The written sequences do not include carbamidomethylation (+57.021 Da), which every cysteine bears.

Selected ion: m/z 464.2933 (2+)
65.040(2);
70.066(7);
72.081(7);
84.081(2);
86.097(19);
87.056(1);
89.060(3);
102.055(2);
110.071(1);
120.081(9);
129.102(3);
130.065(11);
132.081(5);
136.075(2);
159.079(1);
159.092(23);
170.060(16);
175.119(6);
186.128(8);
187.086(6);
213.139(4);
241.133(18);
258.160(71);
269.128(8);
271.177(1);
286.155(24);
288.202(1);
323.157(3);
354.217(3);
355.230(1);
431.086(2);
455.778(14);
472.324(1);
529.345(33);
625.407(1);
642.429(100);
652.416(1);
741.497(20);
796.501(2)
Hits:
* WVLGALLR	0.99
Modifications: none
Molecular formula: C45H74N12O9
Calculated monoisotopic mass: 926.5702 Da
Precursor mass error: +2.0 ppm
Bonds covered: 6 of 7
From protein: G-rich sequence factor 1 (GRSF1, Q12849)
Taxon: Homo sapiens
Measured neutral mass: 926.572 Da
Marked peaks: 175.119 = y1+; 288.202 = y2+; 472.324 = y4+; 529.345 = y5+; 642.429 = y6+; 741.497 = y7+; 286.155 = b2+; 271.177 = y2-NH3+; 625.407 = y6-NH3+; 258.160 = a2+; 455.778 = parent-NH3++; 72.081 = V immonium; 86.097 = L/I immonium; 159.092 = W immonium

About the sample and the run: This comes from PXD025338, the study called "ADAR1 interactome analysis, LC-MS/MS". The sample was sourced from Homo sapiens. Recorded for this sample: strain: HEK-293T; material: cells. Digestion of the proteins employed trypsin. Instrument: Q Exactive, HCD.